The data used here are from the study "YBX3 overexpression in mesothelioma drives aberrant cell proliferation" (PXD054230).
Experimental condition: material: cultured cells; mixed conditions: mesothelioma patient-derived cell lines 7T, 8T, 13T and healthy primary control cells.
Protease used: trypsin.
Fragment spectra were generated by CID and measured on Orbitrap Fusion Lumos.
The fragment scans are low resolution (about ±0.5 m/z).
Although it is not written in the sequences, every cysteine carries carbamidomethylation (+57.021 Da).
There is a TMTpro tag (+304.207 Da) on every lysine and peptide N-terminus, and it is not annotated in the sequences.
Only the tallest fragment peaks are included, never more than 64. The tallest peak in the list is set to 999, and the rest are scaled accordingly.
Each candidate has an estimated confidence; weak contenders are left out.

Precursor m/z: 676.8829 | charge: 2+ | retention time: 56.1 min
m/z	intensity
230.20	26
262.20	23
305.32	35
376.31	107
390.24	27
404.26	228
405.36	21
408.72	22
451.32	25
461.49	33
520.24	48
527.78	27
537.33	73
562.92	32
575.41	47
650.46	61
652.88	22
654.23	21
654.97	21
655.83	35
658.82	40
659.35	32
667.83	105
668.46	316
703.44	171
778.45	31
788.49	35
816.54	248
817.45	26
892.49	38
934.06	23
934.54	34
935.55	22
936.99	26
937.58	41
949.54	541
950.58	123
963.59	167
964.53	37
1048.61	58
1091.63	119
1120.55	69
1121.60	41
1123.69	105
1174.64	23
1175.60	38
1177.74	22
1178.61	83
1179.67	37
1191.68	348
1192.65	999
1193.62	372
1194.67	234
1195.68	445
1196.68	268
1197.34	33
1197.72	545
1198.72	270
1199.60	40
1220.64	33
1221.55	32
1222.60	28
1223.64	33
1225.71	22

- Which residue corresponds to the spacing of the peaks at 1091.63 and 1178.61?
  The gap equals 86.98 and corresponds to serine (S), which has a residue mass of 87.03.

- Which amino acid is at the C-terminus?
  R (arginine).

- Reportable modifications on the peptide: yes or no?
  The answer is no.

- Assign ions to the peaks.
  262.20 = y2 +SR, 390.24 = y3 +Q, 537.33 = y4 +F, 650.46 = y5 +I, 778.45 = y6 +Q, 892.49 = y7 +N, 949.54 = y8 +G, 404.26 = b1 +V, 575.41 = b3 +GN, 703.44 = b4 +Q, 816.54 = b5 +I, 963.59 = b6 +F, 1091.63 = b7 +Q, 1178.61 = b8 +S, 520.24 = y4-NH3, 376.31 = a1, 788.49 = a5, 667.83 = parent-H2O^2, 405.36 = b1 isotope, 817.45 = b5 isotope, 950.58 = y8 isotope, 964.53 = b6 isotope, 1179.67 = b8 isotope

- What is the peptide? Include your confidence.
  VGNQIFQSR
Estimated probability: 0.99